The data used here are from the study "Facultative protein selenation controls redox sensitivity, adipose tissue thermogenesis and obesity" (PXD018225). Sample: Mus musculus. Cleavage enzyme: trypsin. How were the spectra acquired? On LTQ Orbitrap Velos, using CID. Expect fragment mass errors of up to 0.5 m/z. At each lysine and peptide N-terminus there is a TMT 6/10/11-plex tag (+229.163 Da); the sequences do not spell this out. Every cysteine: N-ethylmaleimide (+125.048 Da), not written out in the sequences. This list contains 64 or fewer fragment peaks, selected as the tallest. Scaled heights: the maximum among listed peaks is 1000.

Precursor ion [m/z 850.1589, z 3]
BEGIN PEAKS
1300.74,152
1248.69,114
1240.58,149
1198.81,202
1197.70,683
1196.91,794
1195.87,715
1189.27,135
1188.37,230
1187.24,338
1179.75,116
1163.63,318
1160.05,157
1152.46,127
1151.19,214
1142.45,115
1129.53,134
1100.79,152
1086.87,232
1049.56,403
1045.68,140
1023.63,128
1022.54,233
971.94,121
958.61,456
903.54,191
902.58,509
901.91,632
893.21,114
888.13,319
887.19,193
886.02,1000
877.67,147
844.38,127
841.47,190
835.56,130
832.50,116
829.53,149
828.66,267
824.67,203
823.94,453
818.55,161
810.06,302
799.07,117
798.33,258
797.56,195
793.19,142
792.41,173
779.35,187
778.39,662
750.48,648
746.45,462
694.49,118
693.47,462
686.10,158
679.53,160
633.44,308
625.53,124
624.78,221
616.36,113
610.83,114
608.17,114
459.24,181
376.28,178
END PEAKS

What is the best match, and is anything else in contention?
TQFGDKIHNFGVIQEK
Confidence in the match: high, 99%
Other contenders: none found

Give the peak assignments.
376.28 is y1, 633.44 is y3, 746.45 is y4, 902.58 is y6, 1049.56 is y7, 1163.63 is y8, 1300.74 is y9, 886.02 is y11 2+, 971.94 is y13 2+, 1045.68 is y14 2+, 459.24 is b2, 778.39 is b5, 1248.69 is b7, 624.78 is b7 2+, 693.47 is b8 2+, 750.48 is b9 2+, 823.94 is b10 2+, 901.91 is b12 2+, 958.61 is b13 2+, 1022.54 is b14 2+, 616.36 is y3-NH3, 1100.79 is y15-H2O 2+, 893.21 is b12-H2O 2+, 779.35 is b5 iso1, 903.54 is y6 iso1

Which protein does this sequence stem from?
Very long-chain specific acyl-CoA dehydrogenase, mitochondrial (Acadvl, P50544), residues 368 to 383.

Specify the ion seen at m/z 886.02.
m/z 886.02, ion y11 2+, the last 11 residues (KIHNFGVIQEK), charge 2+.

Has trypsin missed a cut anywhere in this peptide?
1, C-terminal to K6.

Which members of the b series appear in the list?
b2, b5, b7, b8, b9, b10, b12, b13 and b14.